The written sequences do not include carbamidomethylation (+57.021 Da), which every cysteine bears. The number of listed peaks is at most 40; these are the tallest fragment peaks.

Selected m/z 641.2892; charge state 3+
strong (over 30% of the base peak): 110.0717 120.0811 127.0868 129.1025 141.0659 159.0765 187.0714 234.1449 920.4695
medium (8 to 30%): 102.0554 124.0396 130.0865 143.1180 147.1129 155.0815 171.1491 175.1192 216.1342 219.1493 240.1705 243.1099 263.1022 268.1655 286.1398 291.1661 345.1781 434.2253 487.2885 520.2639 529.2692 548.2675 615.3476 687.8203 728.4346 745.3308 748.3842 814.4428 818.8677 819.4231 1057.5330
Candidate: GEVFDMDAHTASLNAESK, probability 0.99
Modifications: none
Elemental formula: C80H124N22O31S
Calculated mass: 1920.8524 Da
Error: -3.4 ppm
Intensity explained: 70%
Bonds covered: 12 of 17
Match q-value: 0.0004
Fragment matches: b2 (187.0714), immonium F (120.0811), a2 (159.0765), y2 (234.1449), y1-18 (129.1025), immonium H (110.0717), y9 (920.4695), y1 (147.1129), y8 (819.4231), y1-17 (130.0865), b3 (286.1398), immonium E (102.0554), y10 (1057.5330), y14^2 (745.3308), y3-18 (345.1781), y7 (748.3842), internal FD (263.1022), y5 (548.2675), y2-18 (216.1342), y10-18^2 (520.2639), y10^2 (529.2692), y15^2 (818.8677), y4 (434.2253), y13^2 (687.8203)

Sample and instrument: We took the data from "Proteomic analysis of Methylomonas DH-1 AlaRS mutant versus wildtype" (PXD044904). The material is from Methylomonas sp. Sample conditions: strain: DH-1; material: cells; medium: nitrate mineral salts medium with 20% methane. Proteins were proteolysed with trypsin. Instrument = Q Exactive Plus; fragmentation = HCD.